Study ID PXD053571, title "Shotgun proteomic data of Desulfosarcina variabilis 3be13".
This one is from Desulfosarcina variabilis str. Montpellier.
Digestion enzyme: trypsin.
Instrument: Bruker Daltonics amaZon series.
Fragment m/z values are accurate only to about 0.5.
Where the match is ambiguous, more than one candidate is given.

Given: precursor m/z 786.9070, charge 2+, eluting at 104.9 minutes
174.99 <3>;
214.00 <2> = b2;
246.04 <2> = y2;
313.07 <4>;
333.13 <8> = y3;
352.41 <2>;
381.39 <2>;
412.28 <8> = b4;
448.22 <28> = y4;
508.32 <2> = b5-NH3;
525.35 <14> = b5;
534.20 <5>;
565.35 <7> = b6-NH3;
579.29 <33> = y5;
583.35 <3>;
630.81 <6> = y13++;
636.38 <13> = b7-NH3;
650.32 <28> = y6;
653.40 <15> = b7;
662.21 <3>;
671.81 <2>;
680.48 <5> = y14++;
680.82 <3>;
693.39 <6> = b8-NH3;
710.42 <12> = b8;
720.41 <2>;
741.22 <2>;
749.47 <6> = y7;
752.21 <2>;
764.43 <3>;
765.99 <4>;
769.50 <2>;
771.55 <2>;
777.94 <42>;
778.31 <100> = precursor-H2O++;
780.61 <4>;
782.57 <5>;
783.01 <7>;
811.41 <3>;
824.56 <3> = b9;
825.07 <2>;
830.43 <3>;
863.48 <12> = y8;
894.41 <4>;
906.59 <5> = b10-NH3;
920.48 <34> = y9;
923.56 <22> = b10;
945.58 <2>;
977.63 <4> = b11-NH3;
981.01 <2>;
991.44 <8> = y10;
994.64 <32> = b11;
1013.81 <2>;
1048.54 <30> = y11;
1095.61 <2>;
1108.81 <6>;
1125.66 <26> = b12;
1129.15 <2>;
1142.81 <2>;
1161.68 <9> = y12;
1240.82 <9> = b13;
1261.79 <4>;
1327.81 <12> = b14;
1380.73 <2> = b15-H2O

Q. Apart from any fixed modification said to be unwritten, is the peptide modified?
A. No reportable modification.

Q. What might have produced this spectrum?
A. NVVVLGAGNVAMDSAR
Confidence: 99%

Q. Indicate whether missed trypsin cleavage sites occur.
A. None present.

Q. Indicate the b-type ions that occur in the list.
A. b2, b4, b5, b7, b8, b9, b10, b11, b12, b13 and b14.